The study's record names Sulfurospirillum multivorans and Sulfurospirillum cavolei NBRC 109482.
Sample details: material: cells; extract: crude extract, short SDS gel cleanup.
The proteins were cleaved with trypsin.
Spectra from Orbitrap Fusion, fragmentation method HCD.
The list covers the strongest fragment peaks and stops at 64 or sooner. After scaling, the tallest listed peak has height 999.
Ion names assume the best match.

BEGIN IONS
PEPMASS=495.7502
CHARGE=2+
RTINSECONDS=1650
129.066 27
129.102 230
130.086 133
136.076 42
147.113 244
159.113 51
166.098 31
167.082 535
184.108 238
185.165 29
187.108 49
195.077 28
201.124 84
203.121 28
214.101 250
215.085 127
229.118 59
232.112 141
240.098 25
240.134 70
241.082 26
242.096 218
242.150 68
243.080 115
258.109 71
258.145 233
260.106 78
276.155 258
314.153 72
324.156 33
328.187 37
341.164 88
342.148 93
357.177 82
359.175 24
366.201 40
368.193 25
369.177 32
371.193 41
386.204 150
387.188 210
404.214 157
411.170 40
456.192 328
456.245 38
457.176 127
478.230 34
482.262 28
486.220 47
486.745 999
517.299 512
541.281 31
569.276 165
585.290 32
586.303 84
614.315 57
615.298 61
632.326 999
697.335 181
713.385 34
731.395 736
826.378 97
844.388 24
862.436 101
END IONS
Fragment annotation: 147.113 [y1 +K], 276.155 [y2 +E], 404.214 [y3 +Q], 517.299 [y4 +L], 632.326 [y5 +D], 731.395 [y6 +V], 366.201 [y6(2+)], 862.436 [y7 +M], 260.106 [b2 +QM], 359.175 [b3 +V], 844.388 [b7], 129.102 [y1-H2O], 130.086 [y1-NH3], 258.145 [y2-H2O], 386.204 [y3-H2O], 387.188 [y3-NH3], 614.315 [y5-H2O], 615.298 [y5-NH3], 713.385 [y6-H2O], 242.096 [b2-H2O], 243.080 [b2-NH3], 341.164 [b3-H2O], 342.148 [b3-NH3], 456.192 [b4-H2O], 457.176 [b4-NH3], 569.276 [b5-H2O], 697.335 [b6-H2O], 826.378 [b7-H2O], 232.112 [a2], 486.745 [p-H2O(2+)], 201.124 [internal DL-CO], 229.118 [internal DL], 240.098 [internal QE-H2O], 242.150 [internal LQ], 258.109 [internal QE], 328.187 [internal VDL], 357.177 [internal DLQ], 371.193 [internal LQE], 456.245 [internal VDLQ], 486.220 [internal DLQE]
What it could be:
  QMVDLQEK | 0.99
Mods: none
Molecular formula: C41H71N11O15S
Monoisotopic mass: 989.4852 Da
Precursor mass error: +0.7 ppm
Backbone bonds with an ion: 7 of 7
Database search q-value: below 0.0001
Protein's organism: Sulfurospirillum multivorans
Observed mass: 989.486 Da
Stretches of unproven order: none